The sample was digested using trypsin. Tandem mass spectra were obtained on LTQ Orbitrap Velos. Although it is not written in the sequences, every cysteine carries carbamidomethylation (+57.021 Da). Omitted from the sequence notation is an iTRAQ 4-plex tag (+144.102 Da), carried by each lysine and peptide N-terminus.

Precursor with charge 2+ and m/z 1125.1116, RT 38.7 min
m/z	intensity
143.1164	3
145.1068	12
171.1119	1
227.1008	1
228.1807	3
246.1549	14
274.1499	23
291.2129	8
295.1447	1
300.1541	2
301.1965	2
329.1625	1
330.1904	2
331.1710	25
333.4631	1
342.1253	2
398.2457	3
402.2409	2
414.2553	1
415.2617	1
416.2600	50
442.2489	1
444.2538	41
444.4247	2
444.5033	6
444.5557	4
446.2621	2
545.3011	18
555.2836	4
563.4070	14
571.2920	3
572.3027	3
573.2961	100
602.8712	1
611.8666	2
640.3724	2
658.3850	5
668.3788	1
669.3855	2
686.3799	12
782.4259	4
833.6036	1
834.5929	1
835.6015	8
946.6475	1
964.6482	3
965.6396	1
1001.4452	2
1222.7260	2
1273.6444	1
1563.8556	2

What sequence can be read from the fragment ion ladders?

The precursor has m/z 1125.1116 and charge 2+, which gives a neutral mass of 2248.209 Da.

y ions, from the C-terminus, starting at water plus a proton (19.018):
y1 291.2129: +272.1951 = K(+144.10)
y2 563.4070: +272.1941 = K(+144.10)
y3 835.6015: +272.1945 = K(+144.10)
y4 964.6482: +129.0467 = E
y6 1222.7260: +258.0778 = maybe E + E
y 1563.8556: +341.1296 = a stretch of undetermined residues
From the last y ion to the whole peptide (MH+): 685.36 = a stretch of undetermined residues

The b ladder begins at 1.007 (a proton) and is read from the N-terminus:
b1 274.1499: +273.1426 = E with the terminal +144.10
b2 331.1710: +57.0211 = G
b3 444.2538: +113.0828 = L/I
b4 573.2961: +129.0423 = E
b5 686.3799: +113.0838 = L/I

What the steps support is EGLEL[gap 341.1296][gap 258.0778]EKKK; they leave the rest open. Each L may be isoleucine.

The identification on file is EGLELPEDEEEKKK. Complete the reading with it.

341.1296: PED, 341.122 by calculation
258.0778: EE, 258.085 by calculation
The peptide's calculated mass is 2248.229 Da.

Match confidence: 0.99
Ion assignments: {"143.1164": "int. GL-CO", "145.1068": "cleaved tag", "171.1119": "int. GL", "227.1008": "int. PE", "246.1549": "a1", "274.1499": "b1", "291.2129": "y1", "300.1541": "int. GLE", "331.1710": "b2", "342.1253": "int. PED", "402.2409": "int. EK", "416.2600": "a3", "444.2538": "b3", "545.3011": "a4", "555.2836": "b4-H2O", "563.4070": "y2", "573.2961": "b4", "658.3850": "a5", "669.3855": "y7(2+)", "686.3799": "b5", "782.4259": "y9(2+)", "835.6015": "y3", "964.6482": "y4", "965.6396": "y4 isotope", "1222.7260": "y6", "1563.8556": "y9"}